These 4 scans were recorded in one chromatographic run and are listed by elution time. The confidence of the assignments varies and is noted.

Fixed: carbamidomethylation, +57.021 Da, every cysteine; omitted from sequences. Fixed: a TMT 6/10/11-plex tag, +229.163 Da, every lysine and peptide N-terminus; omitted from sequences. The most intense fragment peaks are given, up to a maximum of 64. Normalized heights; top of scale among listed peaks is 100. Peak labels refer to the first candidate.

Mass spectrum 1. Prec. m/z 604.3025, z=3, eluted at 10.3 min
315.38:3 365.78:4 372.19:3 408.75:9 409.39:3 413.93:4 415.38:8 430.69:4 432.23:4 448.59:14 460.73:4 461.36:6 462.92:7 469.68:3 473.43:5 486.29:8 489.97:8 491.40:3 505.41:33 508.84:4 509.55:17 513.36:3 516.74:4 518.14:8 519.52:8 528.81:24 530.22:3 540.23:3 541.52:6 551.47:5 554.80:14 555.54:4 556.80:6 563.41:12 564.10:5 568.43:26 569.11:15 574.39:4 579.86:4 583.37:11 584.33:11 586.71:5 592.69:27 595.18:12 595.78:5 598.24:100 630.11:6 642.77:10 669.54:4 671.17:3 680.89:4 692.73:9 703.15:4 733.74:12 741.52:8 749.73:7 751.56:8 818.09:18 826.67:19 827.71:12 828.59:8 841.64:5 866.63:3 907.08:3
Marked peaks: -
Leading candidate: no peptide assigned

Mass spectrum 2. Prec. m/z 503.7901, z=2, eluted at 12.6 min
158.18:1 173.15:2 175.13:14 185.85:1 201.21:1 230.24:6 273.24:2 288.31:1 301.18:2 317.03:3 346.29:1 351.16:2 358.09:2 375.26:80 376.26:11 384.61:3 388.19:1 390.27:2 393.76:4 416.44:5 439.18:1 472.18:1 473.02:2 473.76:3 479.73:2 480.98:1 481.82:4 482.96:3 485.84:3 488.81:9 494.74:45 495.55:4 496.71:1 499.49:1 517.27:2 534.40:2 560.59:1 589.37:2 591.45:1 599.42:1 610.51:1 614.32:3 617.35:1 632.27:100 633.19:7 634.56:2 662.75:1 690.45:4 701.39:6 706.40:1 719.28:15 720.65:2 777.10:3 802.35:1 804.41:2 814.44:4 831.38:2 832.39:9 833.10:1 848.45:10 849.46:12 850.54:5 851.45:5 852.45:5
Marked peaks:
m/z 175.13: y1
m/z 375.26: y3
m/z 690.45: y6
m/z 416.44: b2
m/z 517.27: b3
m/z 632.27: b4
m/z 719.28: b5
m/z 832.39: b6
m/z 614.32: b4-H2O
m/z 701.39: b5-H2O
m/z 814.44: b6-H2O
m/z 494.74: parent-H2O++
m/z 376.26: y3 isotope
m/z 633.19: b4 isotope
Leading candidate: SVTDSIR
ID confidence: 85%
Not ruled out: -

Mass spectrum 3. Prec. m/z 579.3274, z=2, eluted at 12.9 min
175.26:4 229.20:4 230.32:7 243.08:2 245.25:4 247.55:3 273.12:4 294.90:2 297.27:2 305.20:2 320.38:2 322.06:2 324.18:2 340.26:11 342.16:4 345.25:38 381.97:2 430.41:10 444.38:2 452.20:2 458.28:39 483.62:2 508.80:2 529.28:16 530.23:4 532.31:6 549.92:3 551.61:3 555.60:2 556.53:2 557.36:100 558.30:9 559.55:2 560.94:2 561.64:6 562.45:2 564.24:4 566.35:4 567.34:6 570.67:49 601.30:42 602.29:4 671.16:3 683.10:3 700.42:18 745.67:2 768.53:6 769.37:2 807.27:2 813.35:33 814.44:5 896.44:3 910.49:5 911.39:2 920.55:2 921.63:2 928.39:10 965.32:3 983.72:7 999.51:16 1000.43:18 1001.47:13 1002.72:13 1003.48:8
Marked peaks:
m/z 175.26: y1
m/z 601.30: y5
m/z 700.42: y6
m/z 813.35: y7
m/z 345.25: b1
m/z 458.28: b2
m/z 557.36: b3
m/z 768.53: b5
m/z 896.44: b6
m/z 245.25: y2-NH3
m/z 430.41: a2
m/z 529.28: a3
m/z 570.67: parent-H2O++
m/z 558.30: b3 isotope
m/z 602.29: y5 isotope
m/z 769.37: b5 isotope
m/z 814.44: y7 isotope
Leading candidate: DIVPNQSR
ID confidence: 85%
Not ruled out: -

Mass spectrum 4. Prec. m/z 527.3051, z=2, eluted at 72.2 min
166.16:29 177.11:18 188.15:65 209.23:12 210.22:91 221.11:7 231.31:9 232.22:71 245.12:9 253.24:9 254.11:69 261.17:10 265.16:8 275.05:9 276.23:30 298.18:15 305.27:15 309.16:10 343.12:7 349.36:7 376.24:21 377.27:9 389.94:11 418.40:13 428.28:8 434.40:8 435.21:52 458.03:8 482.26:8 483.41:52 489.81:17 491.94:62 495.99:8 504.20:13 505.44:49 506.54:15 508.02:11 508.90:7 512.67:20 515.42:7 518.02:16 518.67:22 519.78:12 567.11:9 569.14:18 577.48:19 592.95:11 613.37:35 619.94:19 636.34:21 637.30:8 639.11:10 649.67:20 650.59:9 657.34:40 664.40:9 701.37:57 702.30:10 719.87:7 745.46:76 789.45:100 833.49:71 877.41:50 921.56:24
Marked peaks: -
Leading candidate: no reliable match

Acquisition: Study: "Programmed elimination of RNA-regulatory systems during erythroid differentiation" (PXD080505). Species listed for the study: Homo sapiens and Mus musculus. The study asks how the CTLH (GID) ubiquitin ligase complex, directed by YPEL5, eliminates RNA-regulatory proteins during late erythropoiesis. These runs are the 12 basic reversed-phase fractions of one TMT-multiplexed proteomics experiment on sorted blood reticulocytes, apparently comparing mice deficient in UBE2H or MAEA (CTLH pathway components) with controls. Sample details: material: sorted blood reticulocytes; method: TMT multiplexed, SPS-MS3 with FAIMS; fraction: BPRP fraction 11. Digestion was done with trypsin. Fragmented using CID. Fragments were measured at unit resolution, so match them within 0.5 m/z.